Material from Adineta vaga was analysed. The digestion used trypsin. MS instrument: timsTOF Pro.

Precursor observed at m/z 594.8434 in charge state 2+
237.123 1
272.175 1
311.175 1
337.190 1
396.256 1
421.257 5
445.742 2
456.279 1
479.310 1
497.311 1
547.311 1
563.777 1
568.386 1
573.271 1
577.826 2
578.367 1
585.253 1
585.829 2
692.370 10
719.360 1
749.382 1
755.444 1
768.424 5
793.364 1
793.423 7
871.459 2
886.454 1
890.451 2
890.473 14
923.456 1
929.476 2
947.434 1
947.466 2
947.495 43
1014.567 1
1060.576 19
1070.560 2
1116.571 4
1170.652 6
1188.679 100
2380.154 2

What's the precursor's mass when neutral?
It is 1187.672 Da, since (m/z − 1.00728) × 2 gives that value.

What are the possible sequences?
{"KLGPTVGDVFR": "99%"}

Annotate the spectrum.
y3 +VFR (421.26), y6 +VGD (692.37), y7 +T (793.42), y8 +P (890.47), y8++ (445.74), y9 +G (947.50), y10 +L (1060.58), b4 (396.26), b5 +T (497.31), b8 +VGD (768.42), b10 +VF (1014.57), y9-H2O (929.48), b6-H2O (578.37), prec-H2O++ (585.83), prec (1188.68)

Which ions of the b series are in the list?
b4, b5, b8 and b10.

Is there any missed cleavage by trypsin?
Count: 1. Location: after K1.